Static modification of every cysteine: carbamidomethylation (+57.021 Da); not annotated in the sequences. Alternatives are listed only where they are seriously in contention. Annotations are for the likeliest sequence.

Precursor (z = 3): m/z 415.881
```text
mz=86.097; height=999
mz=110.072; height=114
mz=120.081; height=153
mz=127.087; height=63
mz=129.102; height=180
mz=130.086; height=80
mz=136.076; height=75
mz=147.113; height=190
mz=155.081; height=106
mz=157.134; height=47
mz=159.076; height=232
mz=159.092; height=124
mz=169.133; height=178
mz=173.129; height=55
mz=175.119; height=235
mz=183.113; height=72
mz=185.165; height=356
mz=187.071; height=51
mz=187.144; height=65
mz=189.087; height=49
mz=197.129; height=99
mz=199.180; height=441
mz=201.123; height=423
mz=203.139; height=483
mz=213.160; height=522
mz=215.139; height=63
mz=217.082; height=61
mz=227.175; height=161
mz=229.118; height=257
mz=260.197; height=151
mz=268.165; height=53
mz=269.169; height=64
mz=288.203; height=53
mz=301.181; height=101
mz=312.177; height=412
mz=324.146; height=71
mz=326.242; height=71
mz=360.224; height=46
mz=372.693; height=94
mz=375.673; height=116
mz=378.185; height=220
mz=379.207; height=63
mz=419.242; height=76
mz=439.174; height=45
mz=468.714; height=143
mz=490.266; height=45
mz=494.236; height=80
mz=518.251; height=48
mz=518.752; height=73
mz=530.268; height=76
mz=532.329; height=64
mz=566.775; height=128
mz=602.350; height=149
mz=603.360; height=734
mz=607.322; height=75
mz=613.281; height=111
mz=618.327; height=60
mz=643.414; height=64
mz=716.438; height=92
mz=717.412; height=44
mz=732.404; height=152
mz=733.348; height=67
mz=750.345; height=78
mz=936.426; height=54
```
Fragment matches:
175.119	y1+ +R
312.177	y2+ +H
613.281	y4+ +WD
750.345	y5+ +H
375.673	y5++
936.426	y6+ +W
468.714	y6++
518.251	y7++ +V
566.775	y8++ +P
378.185	y8+++
439.174	internal HWD
86.097	imm L/I
110.072	imm H
159.092	imm W
Call: IPVWHWDHR
Conf.: near certain, 99%
Runners-up: nothing close
Chemical formula: C60H80N18O12; Monoisotopic mass: 1244.6203 Da; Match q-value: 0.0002; Species: Psylliodes chrysocephalus; Precursor neutral mass: 1244.621 Da; Order not shown by the fragments: W6-D7

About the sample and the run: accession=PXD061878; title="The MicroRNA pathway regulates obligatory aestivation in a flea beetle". Organism: Psylliodes chrysocephalus. Recorded for this sample: material: whole body, adult females (pool of 4). Digested with trypsin. Fragmentation: HCD; instrument: Q Exactive.